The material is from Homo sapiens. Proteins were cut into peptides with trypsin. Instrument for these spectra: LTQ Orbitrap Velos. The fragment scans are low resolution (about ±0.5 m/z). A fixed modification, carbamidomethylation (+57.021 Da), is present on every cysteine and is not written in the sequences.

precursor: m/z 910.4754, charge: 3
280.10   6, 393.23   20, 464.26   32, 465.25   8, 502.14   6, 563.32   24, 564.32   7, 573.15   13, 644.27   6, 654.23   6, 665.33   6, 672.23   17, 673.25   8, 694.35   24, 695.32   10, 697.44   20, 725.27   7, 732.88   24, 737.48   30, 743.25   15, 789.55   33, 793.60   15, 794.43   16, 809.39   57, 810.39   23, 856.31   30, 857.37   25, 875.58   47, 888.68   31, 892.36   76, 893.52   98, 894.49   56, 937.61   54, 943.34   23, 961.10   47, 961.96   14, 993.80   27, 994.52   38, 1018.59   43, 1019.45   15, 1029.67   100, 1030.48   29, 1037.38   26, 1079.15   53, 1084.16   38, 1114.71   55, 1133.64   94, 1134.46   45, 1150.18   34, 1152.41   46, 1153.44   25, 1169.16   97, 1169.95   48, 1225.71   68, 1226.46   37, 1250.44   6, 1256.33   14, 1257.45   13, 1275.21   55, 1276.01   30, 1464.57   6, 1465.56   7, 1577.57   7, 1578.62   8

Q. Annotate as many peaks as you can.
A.
| m/z | ion |
|---|---|
| 280.10 | y2+ +VR(+6) |
| 393.23 | y3+ +I |
| 464.26 | y4+ +A |
| 563.32 | y5+ +V |
| 694.35 | y6+ +M |
| 809.39 | y7+ +D |
| 1037.38 | y9+ +DL |
| 1152.41 | y10+ +D |
| 737.48 | y13++ +HAL |
| 794.43 | y14++ +I |
| 937.61 | y17++ +SSL |
| 994.52 | y18++ +L |
| 1029.67 | y19++ +A |
| 1079.15 | y20++ +V |
| 1114.71 | y21++ +A |
| 1150.18 | y22++ +A |
| 1250.44 | y24++ +EA |
| 502.14 | b5+ |
| 573.15 | b6+ +A |
| 672.23 | b7+ +V |
| 743.25 | b8+ +A |
| 856.31 | b9+ +L |
| 943.34 | b10+ +S |
| 697.44 | b14++ |
| 1464.57 | b15+ +A |
| 732.88 | b15++ |
| 1577.57 | b16+ +L |
| 789.55 | b16++ |
| 961.10 | b19++ +DDL |
| 1018.59 | b20++ +D |
| 1084.16 | b21++ +M |
| 1133.64 | b22++ +V |
| 1169.16 | b23++ +A |
| 1225.71 | b24++ +I |
| 1275.21 | b25++ +V |
| 654.23 | b7-H2O+ |
| 725.27 | b8-H2O+ |
| 644.27 | a7+ |
| 465.25 | y4+ 13C |
| 564.32 | y5+ 13C |
| 673.25 | b7+ 13C |
| 695.32 | y6+ 13C |
| 810.39 | y7+ 13C |
| 1153.44 | y10+ 13C |
| 1578.62 | b16+ 13C |

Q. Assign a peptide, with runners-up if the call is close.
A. DDEAAAVALSSLIHALDDLDMVAIVR(+6)
Confidence: firm, 99%

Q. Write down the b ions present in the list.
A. b5, b6, b7, b8, b9, b10, b14, b15, b16, b19, b20, b21, b22, b23, b24 and b25.

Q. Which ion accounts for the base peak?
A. m/z 1029.67 represents y19++, namely the last 19 residues (ALSSLIHALDDLDMVAIVR), charge 2+.

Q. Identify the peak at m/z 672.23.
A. At m/z 672.23 the ion is b7+, which denotes the first 7 residues (DDEAAAV), charge 1+.